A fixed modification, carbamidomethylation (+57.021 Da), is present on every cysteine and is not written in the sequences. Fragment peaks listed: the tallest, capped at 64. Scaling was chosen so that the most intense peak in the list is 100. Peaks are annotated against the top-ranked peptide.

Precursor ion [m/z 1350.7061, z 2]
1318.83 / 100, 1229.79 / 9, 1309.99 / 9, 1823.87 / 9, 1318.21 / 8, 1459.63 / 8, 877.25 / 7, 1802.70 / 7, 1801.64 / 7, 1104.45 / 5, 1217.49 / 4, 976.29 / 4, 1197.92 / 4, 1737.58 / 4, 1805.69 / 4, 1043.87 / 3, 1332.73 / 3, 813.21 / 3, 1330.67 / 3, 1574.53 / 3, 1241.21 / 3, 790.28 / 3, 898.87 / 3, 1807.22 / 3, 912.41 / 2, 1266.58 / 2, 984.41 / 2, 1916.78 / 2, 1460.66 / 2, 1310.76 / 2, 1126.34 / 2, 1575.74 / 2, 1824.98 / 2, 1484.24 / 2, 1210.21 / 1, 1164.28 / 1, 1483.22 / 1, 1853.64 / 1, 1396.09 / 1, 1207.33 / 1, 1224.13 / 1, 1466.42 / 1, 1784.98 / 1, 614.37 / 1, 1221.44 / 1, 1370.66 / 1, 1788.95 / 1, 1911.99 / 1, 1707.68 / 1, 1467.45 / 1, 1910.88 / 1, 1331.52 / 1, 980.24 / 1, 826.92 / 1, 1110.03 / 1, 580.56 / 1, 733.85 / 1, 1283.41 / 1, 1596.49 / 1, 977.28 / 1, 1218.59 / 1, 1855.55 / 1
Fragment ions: 790.28 (y7), 877.25 (y8), 976.29 (y9), 1104.45 (y10), 1217.49 (y11), 1330.67 (y12), 1459.63 (y13), 1574.53 (y14), 1916.78 (y17), 1043.87 (y19^2), 1229.79 (y22^2), 1823.87 (b16), 912.41 (b16^2), 1805.69 (b16-18), 977.28 (y9 isotope), 1218.59 (y11 isotope), 1331.52 (y12 isotope), 1460.66 (y13 isotope), 1824.98 (b16 isotope)
Likeliest peptide: IENQEGLDNIDEILKVSQGLM(+15.99)VAR
Match probability: 0.99
Mods: oxidation on M21 | Molecular formula: C114H194N32O41S | Precursor error: +6.5 ppm | Bond coverage: 11 of 23 | Protein's organism: Trichococcus patagoniensis | Measured neutral mass: 2699.398 Da | Order taken from the database: I1-E2, N3-E5, G6-L7, D8-I10, Q18-R24

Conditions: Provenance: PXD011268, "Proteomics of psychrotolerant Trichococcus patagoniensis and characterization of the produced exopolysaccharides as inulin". The sample comes from Trichococcus patagoniensis. Recorded for this sample: strain: DSM 18806T; material: cells; treatment: growth at 30 °C; extract: French press lysate, in-gel tryptic digest; fraction: gel slice a. Protein digestion was performed with trypsin. The instrument was LTQ Orbitrap, and the fragmentation method was CID. Expect fragment mass errors of up to 0.5 m/z.